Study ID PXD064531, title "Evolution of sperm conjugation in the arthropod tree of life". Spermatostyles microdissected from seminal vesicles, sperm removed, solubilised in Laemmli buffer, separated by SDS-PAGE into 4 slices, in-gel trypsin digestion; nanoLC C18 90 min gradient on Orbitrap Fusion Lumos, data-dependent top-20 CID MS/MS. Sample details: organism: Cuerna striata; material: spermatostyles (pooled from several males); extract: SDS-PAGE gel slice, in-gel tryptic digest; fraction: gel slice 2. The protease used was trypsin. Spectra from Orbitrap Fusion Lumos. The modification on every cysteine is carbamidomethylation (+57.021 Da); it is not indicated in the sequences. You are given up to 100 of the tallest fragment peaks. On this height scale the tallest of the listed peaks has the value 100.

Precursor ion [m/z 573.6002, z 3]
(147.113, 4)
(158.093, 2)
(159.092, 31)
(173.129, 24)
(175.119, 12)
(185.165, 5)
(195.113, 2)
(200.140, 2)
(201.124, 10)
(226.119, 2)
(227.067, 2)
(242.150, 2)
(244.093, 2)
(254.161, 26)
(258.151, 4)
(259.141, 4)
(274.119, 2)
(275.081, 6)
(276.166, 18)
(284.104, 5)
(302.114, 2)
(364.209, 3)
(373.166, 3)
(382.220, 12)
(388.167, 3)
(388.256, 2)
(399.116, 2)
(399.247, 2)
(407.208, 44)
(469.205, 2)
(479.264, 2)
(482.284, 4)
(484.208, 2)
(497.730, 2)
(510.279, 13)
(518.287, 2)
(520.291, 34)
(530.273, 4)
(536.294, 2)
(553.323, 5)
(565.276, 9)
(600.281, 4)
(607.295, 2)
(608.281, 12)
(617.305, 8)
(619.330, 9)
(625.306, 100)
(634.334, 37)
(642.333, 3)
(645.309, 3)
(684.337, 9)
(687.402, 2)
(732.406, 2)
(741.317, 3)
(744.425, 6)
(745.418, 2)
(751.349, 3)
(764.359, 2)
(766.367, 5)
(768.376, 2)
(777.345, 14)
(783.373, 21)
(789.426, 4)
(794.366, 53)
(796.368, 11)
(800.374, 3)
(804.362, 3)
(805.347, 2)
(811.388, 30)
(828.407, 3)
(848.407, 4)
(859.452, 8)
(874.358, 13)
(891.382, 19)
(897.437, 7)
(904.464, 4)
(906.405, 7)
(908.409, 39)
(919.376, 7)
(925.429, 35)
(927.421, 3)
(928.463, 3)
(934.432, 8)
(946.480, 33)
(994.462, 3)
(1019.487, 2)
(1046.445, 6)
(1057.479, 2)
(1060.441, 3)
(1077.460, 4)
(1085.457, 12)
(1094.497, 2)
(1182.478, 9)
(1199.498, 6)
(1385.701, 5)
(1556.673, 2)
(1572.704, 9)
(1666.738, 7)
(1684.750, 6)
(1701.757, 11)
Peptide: RPQQDWNCNLMTR (0.99)
Mods: only the fixed ones
Chemical formula: C70H111N25O22S2
Monoisotopic mass: 1717.7777 Da
Error: +0.6 ppm
Share of listed intensity explained: 64%
Backbone bonds with an ion: 11 of 12
Protein match: Radial spoke head protein 9 homolog (g.28612, A0A1B6FI50)
Location: 288-300
Peak annotations:
625.306 b5
794.366 y6
407.208 y3
908.409 y7
634.334 y5
925.429 b7
520.291 y4
159.092 immonium W
811.388 b6
254.161 b2
891.382 y7-17
276.166 y2
777.345 y6-17
510.279 b4
175.119 y1
608.281 b5-17
382.220 b3
1085.457 b8
1182.478 b9-17
617.305 y5-17
897.437 a7
275.081 int. NC
1199.498 b9
482.284 a4
259.141 y2-17
1077.460 y8-17
364.209 b3-18
388.167 int. CNL
302.114 int. DW
607.295 b5-18
274.119 int. DW-28
244.093 int. QD
1094.497 y8
469.205 int. PQQD
226.119 int. PQ
158.093 y1-17